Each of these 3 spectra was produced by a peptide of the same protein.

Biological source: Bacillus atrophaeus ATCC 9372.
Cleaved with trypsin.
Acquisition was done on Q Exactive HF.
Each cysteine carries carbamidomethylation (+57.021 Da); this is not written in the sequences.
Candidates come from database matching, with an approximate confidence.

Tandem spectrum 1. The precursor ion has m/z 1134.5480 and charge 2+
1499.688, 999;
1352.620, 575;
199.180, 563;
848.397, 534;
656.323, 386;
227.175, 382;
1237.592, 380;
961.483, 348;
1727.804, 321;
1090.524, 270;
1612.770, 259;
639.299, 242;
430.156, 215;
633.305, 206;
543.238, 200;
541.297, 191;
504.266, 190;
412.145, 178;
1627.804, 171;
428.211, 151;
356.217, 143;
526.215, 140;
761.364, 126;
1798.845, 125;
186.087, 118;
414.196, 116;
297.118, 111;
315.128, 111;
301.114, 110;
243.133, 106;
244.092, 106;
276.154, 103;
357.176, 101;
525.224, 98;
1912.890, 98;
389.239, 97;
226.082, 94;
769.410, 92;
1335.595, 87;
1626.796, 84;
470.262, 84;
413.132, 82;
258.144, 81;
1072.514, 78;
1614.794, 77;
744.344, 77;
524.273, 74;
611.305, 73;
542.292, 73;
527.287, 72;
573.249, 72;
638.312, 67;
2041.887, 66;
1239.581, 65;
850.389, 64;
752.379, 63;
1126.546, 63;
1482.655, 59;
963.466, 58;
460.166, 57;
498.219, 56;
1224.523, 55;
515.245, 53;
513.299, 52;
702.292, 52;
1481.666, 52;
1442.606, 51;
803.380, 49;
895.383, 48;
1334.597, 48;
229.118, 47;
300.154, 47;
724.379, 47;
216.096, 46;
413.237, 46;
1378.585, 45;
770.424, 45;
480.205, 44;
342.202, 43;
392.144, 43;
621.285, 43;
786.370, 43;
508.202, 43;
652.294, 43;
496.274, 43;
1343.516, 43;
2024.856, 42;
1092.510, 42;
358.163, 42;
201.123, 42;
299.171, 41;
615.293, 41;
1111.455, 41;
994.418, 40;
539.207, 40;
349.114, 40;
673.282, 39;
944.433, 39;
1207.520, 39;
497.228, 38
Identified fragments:
186.087	int. NA
199.180	a2+
201.123	int. LS
216.096	int. SQ
226.082	int. EN-H2O
227.175	b2+
229.118	int. DI
243.133	int. IE
244.092	int. EN
258.144	y2-H2O+
276.154	y2+
297.118	int. ENA-H2O
300.154	int. ADI
301.114	int. NAD
315.128	int. ENA
356.217	b3+
357.176	int. IEN
358.163	int. EDI
389.239	y3+
392.144	int. DFE
414.196	int. NADI
428.211	int. IENA
430.156	int. ENAD
460.166	int. SQED
470.262	b4+
504.266	y4+
513.299	a5+
524.273	b5-NH3+
541.297	b5+
615.293	y5-H2O+
633.305	y5+
638.312	b6-H2O+
639.299	b6-NH3+
656.323	b6+
744.344	y6-NH3+
752.379	b7-NH3+
761.364	y6+
769.410	b7+
848.397	y7+
961.483	y8+
1072.514	y9-H2O+
1090.524	y9+
1237.592	y10+
1334.597	y11-H2O+
1335.595	y11-NH3+
1352.620	y11+
1481.666	y12-H2O+
1482.655	y12-NH3+
1499.688	y12+
1612.770	y13+
1727.804	y14+
1798.845	y15+
1912.890	y16+
Peptide matches: {"IIENADIFDFELSQEDIEK": "very high"}

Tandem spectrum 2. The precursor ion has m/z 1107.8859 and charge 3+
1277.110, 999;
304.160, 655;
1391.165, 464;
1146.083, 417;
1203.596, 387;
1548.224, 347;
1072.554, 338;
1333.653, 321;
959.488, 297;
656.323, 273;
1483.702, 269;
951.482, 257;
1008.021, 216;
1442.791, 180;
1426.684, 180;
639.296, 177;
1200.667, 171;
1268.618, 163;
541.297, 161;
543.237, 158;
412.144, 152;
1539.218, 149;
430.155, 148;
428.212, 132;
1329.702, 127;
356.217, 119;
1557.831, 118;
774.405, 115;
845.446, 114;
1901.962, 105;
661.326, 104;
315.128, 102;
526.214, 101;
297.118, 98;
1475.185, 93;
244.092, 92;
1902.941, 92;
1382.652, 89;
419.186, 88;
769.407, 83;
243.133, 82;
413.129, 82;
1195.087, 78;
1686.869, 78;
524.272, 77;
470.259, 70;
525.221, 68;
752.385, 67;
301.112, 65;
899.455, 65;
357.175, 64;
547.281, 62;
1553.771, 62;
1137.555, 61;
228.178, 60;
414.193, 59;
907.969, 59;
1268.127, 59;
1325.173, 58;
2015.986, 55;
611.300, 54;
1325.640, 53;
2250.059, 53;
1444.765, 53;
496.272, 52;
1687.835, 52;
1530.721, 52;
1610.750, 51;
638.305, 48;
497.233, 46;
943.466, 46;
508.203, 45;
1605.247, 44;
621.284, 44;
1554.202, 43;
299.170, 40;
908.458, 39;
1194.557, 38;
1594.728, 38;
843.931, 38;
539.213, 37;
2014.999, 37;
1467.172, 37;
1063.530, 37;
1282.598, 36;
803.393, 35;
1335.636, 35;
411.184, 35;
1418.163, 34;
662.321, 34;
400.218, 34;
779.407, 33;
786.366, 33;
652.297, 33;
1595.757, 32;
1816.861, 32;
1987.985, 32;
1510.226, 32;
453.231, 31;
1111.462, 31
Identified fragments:
243.133	int. IE
244.092	int. EN
297.118	int. ENA-H2O
299.170	int. INA
301.112	int. NAD
304.160	y2+
315.128	int. ENA
356.217	b3+
357.175	int. IEN
419.186	y3+
428.212	int. IENA
430.155	int. ENAD
453.231	b4-NH3+
470.259	b4+
524.272	b5-NH3+
539.213	int. FDFE
541.297	b5+
547.281	y4+
638.305	b6-H2O+
639.296	b6-NH3+
656.323	b6+
661.326	y5+
752.385	b7-NH3+
769.407	b7+
774.405	y6+
779.407	y13++
843.931	y14++
845.446	y7+
899.455	b8-NH3+
907.969	y15++
951.482	y16++
959.488	y8+
1008.021	y17++
1063.530	y18-H2O++
1072.554	y9+
1137.555	y19-NH3++
1146.083	y19++
1195.087	y20-NH3++
1200.667	y10+
1203.596	y20++
1268.127	y21-H2O++
1268.618	y21-NH3++
1277.110	y21++
1325.173	y22-NH3++
1329.702	y11+
1333.653	y22++
1382.652	y23-NH3++
1391.165	y23++
1418.163	y24-NH3++
1426.684	y24++
1442.791	y12+
1475.185	y25-NH3++
1483.702	y25++
1539.218	y26-H2O++
1548.224	y26++
1557.831	y13+
1595.757	y27-H2O++
1686.869	y14+
1901.962	y16+
2250.059	b19+
Peptide matches: {"IIENADIFDFELSQEDIEKINALNKDER": "very high"}

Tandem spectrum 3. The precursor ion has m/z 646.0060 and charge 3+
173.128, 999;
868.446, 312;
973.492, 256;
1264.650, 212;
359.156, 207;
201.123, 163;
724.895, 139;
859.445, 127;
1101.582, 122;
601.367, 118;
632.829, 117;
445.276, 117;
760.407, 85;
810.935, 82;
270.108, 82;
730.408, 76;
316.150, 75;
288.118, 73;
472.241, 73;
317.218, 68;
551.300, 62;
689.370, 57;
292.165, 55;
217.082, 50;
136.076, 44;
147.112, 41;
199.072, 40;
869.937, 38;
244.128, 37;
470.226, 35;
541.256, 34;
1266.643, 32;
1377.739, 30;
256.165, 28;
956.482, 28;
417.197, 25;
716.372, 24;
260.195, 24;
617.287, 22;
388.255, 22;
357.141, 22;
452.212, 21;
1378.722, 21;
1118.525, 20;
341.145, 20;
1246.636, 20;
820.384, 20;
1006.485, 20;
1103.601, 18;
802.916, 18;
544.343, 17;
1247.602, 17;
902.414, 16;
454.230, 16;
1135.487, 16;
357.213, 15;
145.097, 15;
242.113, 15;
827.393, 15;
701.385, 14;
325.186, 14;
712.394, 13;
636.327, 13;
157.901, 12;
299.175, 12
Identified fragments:
136.076	immonium Y
147.112	y1+
173.128	a2+
199.072	int. DT-H2O
201.123	b2+
217.082	int. DT
244.128	int. TAA
256.165	int. AAI
260.195	y2+
270.108	int. DTA-H2O
288.118	int. DTA
292.165	int. YK
316.150	b3+
317.218	y3+
357.213	int. TAAI
359.156	int. DTAA
388.255	y4+
417.197	b4+
445.276	y5+
470.226	b5-H2O+
541.256	b6-H2O+
544.343	y6+
551.300	y11++
601.367	y7+
632.829	y12++
689.370	y13++
712.394	y8-H2O+
716.372	y14-NH3++
724.895	y14++
730.408	y8+
760.407	y15++
810.935	y16++
859.445	y9+
868.446	y17++
973.492	y10+
1101.582	y11+
1246.636	y12-H2O+
1264.650	y12+
1377.739	y13+
Peptide matches: {"SIDTAAIYKNEEGVGAGIK": "very high"}

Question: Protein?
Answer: Glyoxal/methylglyoxal reductase (BATR1942_14645, A0ABM5M157).

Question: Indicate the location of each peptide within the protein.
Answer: SIDTAAIYKNEEGVGAGIK (47-65), IIENADIFDFELSQEDIEK (239-257), IIENADIFDFELSQEDIEKINALNKDER (239-266).

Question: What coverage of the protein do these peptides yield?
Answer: 17% of the protein: 47 of 276 residues.